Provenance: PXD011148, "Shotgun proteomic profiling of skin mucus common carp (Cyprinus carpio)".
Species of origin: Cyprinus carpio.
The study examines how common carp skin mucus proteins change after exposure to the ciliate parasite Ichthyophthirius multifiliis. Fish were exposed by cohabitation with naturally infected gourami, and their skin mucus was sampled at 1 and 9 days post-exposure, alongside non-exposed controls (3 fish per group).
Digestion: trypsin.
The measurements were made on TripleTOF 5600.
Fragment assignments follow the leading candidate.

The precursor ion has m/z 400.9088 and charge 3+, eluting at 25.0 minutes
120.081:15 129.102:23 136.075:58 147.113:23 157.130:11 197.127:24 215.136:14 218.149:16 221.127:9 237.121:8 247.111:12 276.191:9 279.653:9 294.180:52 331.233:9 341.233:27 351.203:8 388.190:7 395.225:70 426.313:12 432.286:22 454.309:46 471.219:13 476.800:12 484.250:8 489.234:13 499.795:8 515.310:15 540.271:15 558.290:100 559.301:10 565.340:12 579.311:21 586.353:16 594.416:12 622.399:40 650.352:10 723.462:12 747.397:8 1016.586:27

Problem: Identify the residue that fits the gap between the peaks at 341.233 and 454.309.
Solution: Gap of 113.076 observed, consistent with residue mass 113.084 for leucine or isoleucine (L/I).

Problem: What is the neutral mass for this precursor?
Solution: Multiplying (m/z − 1.00728) by 3 gives a neutral mass of 1199.705 Da.

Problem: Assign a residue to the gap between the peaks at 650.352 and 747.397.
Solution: The residue mass of proline (P) is 97.053, which matches the gap of 97.045.

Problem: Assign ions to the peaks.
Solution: 147.113 y1 +K, 218.149 y2 +A, 331.233 y3 +I, 432.286 y4 +T, 579.311 y5 +M(ox), 650.352 y6 +A, 747.397 y7 +P, 1016.586 y9 +RI, 565.340 y10++ +L, 341.233 b3 +ALR, 454.309 b4 +I, 276.191 b5++ +P, 622.399 b6 +A, 129.102 y1-H2O, 586.353 y6-CH4SO, 499.795 y9-H2O++

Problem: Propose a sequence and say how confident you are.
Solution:
1. ALRIPAM(ox)TIAK	99%

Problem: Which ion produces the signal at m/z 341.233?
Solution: Ion: b3. m/z: 341.233. Corresponds to the first 3 residues (ALR), charge 1+.

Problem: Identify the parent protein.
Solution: 60 kDa heat shock protein, mitochondrial (A0A8C2K3K7), residues 523 to 533; the same sequence is also encoded elsewhere (other genes: 7).